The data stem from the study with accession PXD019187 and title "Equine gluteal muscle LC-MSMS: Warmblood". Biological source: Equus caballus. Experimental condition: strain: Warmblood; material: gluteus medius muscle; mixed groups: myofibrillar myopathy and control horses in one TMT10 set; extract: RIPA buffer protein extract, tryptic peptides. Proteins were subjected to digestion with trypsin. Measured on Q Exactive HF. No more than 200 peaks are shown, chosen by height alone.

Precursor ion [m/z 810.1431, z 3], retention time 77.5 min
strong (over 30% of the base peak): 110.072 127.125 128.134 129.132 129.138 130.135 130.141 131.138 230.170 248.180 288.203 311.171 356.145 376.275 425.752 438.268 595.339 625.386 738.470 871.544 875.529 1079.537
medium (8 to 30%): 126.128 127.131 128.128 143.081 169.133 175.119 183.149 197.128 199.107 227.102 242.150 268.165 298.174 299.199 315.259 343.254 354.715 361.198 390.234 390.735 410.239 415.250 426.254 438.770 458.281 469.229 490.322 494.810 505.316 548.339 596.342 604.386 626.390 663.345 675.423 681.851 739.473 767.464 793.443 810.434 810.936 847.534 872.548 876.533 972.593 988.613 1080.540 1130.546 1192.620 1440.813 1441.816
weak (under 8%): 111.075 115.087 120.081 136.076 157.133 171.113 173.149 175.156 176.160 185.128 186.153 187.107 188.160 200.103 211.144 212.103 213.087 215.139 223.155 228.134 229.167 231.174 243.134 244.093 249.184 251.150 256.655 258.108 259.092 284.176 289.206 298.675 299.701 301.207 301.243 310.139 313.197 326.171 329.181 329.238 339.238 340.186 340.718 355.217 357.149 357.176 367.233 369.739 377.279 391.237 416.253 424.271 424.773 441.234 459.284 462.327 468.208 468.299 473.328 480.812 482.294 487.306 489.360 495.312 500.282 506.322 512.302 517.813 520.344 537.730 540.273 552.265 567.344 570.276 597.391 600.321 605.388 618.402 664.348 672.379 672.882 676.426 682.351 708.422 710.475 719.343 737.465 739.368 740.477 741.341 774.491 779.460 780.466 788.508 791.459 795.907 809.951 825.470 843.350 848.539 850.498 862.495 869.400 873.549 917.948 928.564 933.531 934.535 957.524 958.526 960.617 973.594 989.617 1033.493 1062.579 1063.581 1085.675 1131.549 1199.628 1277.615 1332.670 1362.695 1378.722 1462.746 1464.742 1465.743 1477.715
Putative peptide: [+229.1629]-ANPILHIPEELTPVAVEK[+229.1629]
Confidence: confident, 99%
Chemical formula: C106[13C]8H188N24[15N]2O31; Mass error: -2.8 ppm; Matched intensity: 56%; Backbone bonds with an ion: 16 of 17; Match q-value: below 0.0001; Residues the ladder does not order: none
Marked peaks:
immonium H 110.072
immonium H isotope 111.075
tag reporter 126.128
tag reporter 127.125
tag reporter 127.131
tag reporter 128.128
tag reporter 128.134
tag reporter 129.132
tag reporter 129.138
tag reporter 130.135
tag reporter 130.141
tag reporter 131.138
intact tag 230.170
intact tag isotope 231.174
internal PVA 268.165
internal TPV 298.174
b1 301.207
internal IPE 340.186
internal PEE 356.145
internal PEE isotope 357.149
internal PVAV 367.233
y1 376.275
y1 isotope 377.279
b2 415.250
b2 isotope 416.253
b6++ 438.268
b6++ isotope 438.770
internal ELTP 441.234
internal IPEE 469.229
y2-H2O 487.306
b7++ 494.810
b7++ isotope 495.312
y2 505.316
y2 isotope 506.322
b3 512.302
internal PEELT 570.276
a4 597.391
y3 604.386
y3 isotope 605.388
b4 625.386
b4 isotope 626.390
b10++ 672.379
b10++ isotope 672.882
y4 675.423
y4 isotope 676.426
a5 710.475
b5 738.470
b5 isotope 739.473
b5 2nd isotope 740.477
y5 774.491
a6 847.534
a6 isotope 848.539
y6 871.544
y6 isotope 872.548
y6 2nd isotope 873.549
b6 875.529
b6 isotope 876.533
a7 960.617
y7 972.593
y7 isotope 973.594
b7 988.613
b7 isotope 989.617
b8 1085.675
y11 1440.813
y11 isotope 1441.816
Apparently also in the isolation window: [+229.1629]-LFPPSADYPDLR, charge 2, m/z 810.43; its peaks: y1 175.119, y2 288.203, b2 490.322, y4 500.282, y5 663.345, b7 957.524, y9 1033.493, y10 1130.546, y11 1277.615, b10 1332.670